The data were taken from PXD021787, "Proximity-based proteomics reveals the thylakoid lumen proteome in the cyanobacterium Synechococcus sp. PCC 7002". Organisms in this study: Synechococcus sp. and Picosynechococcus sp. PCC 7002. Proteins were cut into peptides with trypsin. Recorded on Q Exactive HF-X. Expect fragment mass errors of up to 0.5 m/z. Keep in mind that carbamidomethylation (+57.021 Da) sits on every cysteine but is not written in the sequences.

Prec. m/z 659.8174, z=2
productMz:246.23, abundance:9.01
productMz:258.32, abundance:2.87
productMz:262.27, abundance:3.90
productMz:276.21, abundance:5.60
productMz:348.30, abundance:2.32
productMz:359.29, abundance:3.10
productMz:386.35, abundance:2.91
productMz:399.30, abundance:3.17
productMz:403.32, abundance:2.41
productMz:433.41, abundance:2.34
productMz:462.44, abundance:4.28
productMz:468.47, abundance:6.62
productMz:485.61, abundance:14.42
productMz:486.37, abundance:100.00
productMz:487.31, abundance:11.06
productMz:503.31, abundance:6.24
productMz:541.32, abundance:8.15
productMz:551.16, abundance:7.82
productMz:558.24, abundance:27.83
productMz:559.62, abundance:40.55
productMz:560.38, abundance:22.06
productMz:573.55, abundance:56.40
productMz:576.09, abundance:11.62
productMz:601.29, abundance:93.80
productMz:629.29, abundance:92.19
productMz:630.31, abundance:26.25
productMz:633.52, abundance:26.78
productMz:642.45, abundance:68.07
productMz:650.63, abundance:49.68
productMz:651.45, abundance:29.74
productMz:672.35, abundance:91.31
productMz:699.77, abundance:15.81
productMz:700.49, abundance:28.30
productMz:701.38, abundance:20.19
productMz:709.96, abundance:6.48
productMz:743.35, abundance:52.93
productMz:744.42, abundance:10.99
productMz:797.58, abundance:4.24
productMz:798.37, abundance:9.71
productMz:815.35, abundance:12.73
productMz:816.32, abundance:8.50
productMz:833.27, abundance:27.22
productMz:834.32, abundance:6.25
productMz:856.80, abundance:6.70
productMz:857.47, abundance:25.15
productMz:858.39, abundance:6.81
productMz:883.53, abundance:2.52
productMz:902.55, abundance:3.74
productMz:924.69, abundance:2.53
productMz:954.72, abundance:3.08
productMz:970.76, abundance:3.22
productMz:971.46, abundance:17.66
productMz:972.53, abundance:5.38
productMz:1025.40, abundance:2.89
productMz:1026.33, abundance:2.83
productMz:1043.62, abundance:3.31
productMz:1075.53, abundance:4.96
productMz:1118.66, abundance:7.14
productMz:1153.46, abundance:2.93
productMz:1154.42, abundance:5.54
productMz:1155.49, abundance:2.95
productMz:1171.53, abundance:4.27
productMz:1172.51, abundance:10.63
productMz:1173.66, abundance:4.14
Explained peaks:
276.21	y2
486.37	y4 or y9++
558.24	b5-H2O
559.62	y10++
576.09	b5
601.29	y5
629.29	b6-H2O
630.31	b6-H2O 13C
650.63	parent-H2O++
672.35	y6
743.35	y7
744.42	y7 13C
815.35	b8-H2O
833.27	b8
834.32	b8 13C
857.47	y8
858.39	y8 13C
971.46	y9
972.53	y9 13C
1025.40	b10-H2O
1118.66	y10
1154.42	b11-H2O
1171.53	y11-H2O
1172.51	b11
1173.66	b11 13C
Sequence: EAFNNAADPLEK, probability 99%
Modified residues: none; Elemental formula: C57H87N15O21; Intensity explained: 63%; Bonds covered: 9 of 11